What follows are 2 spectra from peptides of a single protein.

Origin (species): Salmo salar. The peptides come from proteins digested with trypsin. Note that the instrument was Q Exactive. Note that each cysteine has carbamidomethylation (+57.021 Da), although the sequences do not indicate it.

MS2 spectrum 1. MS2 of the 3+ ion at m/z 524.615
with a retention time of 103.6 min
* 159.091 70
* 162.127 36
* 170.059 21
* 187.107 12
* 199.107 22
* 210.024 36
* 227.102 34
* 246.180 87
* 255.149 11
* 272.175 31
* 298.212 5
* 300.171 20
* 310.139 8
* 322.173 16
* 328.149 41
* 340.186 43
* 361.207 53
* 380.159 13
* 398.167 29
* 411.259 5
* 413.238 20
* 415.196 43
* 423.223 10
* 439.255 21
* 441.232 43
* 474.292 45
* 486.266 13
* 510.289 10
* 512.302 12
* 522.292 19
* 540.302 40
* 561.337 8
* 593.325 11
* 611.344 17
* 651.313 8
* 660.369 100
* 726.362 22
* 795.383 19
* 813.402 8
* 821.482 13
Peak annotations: 159.091: imm W; 187.107: internal SV; 199.107: b2; 227.102: internal PE; 246.180: y2; 272.175: internal WI-CO; 300.171: internal WI; 310.139: b3-H2O; 322.173: y5-NH3^2; 328.149: b3; 340.186: internal PEL; 361.207: y3; 413.238: a4; 415.196: internal WID; 423.223: b4-H2O; 439.255: internal PELV; 441.232: b4; 474.292: y4; 486.266: internal SVWI; 510.289: internal PELVA; 512.302: a5; 522.292: b5-H2O; 540.302: b5; 593.325: b6-H2O; 611.344: b6; 660.369: y5; 726.362: b7; 795.383: b8-H2O; 813.402: b8
Sequence: TPELVADSVWIDVK, 99%

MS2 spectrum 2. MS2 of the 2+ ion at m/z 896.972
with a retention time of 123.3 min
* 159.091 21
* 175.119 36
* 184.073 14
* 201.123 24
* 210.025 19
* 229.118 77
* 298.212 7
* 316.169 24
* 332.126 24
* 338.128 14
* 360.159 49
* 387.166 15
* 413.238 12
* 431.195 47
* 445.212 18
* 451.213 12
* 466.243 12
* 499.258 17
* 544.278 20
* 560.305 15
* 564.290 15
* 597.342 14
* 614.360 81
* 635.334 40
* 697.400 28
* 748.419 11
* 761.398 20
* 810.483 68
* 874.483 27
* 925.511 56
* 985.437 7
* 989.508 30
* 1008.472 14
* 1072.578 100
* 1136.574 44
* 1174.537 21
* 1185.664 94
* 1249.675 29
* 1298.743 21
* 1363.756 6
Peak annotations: 175.119: y1; 201.123: a2; 229.118: b2; 298.212: internal AIL; 316.169: internal MAI; 332.126: internal EMA; 360.159: b3; 431.195: b4; 445.212: internal EMAI; 544.278: b5; 614.360: y5; 697.400: y6-CH4SO; 761.398: y6; 810.483: y7-CH4SO; 874.483: y7; 925.511: y8-CH4SO; 989.508: y8; 1072.578: y9-CH4SO; 1136.574: y9; 1185.664: y10-CH4SO; 1298.743: y11-CH4SO
Sequence: VEMAILFDLM[+15.9949]PTQIR, 99%

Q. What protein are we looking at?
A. Complement C5 isoform X1 (c5, A0A1S3PRG9).